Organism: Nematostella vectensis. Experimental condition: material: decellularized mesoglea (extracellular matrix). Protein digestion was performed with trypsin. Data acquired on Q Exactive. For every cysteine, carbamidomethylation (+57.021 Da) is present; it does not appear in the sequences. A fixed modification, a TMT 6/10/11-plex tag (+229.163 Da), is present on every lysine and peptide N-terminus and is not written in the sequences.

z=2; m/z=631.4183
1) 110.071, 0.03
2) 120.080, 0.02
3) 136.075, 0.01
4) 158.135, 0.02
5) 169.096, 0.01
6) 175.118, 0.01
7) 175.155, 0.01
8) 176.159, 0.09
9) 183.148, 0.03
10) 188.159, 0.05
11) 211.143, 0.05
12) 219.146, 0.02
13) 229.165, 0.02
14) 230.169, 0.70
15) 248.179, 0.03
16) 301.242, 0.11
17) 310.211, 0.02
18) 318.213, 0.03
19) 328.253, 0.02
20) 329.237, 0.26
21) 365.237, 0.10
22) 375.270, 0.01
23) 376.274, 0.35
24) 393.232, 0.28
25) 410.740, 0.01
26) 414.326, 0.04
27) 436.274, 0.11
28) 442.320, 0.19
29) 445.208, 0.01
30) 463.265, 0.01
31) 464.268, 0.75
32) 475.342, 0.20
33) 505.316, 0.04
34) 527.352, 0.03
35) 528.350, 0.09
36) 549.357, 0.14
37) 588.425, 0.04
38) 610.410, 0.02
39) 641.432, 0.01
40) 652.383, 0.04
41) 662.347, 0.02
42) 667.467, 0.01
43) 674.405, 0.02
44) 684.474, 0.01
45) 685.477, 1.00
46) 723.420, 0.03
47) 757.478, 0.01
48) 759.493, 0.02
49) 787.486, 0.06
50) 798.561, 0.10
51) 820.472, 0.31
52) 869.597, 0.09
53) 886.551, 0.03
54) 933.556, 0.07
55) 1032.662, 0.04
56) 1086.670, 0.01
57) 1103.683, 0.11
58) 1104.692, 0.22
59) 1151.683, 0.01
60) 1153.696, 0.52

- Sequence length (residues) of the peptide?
  Peptide length = 7 residues.

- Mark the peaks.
  376.274 [y1], 475.342 [y2], 588.425 [y3], 685.477 [y4], 798.561 [y5], 869.597 [y6], 393.232 [b1], 464.268 [b2], 674.405 [b4], 787.486 [b5], 886.551 [b6], 667.467 [y4-H2O], 365.237 [a1], 436.274 [a2], 549.357 [a3], 759.493 [a5], 183.148 [internal-IP-CO], 211.143 [internal-IP], 310.211 [internal-PIV], 136.075 [Y immonium], 230.169 [tag ion]

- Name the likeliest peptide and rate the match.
  #1 YAIPIVK, very high

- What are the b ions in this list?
  b1, b2, b4, b5 and b6.